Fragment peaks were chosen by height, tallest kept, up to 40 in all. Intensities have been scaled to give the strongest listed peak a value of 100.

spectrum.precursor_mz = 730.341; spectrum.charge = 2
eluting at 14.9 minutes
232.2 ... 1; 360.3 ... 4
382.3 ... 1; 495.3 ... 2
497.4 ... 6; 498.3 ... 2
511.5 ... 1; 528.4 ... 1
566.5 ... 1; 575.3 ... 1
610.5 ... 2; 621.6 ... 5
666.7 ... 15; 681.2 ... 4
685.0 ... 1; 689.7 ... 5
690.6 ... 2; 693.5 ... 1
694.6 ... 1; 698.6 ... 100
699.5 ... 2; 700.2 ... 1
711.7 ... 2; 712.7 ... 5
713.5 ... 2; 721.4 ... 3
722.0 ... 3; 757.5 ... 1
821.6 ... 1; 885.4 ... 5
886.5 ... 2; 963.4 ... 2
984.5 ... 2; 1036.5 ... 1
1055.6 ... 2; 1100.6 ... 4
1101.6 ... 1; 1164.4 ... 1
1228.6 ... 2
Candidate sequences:
#1 AM(ox)GEAVQM(ox)IHQGR 0.99
Modified residues: oxidation on M2 and oxidation on M8; Elemental formula: C58H98N20O20S2; Calculated monoisotopic mass: 1458.6708 Da; Matched intensity: 22%; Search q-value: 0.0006; Neutral mass: 1458.667 Da; Order not shown by the fragments: A1-M2, G3-E4, A5-V6, Q7-M8, G12-R13
Fragment assignments: y2 (232.2) | y3 (360.3) | y4 (497.4) | y4 M+1 (498.3) | b6 (575.3) | y5 (610.5) | y11++ (621.6) | parent-H2O++ (721.4) | y7 (885.4) | y7 M+1 (886.5) | b9 (963.4) | y9 (1055.6) | b10 (1100.6) | b10 M+1 (1101.6) | b11 (1228.6)

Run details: Source organism: Magallana gigas. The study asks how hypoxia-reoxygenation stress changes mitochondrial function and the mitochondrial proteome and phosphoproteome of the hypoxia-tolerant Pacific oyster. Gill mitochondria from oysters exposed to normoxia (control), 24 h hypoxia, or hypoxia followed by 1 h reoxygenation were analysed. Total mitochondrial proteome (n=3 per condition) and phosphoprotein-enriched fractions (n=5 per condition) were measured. Protease: trypsin. Fragmentation by CID. The fragment scans are low resolution (about ±0.5 m/z).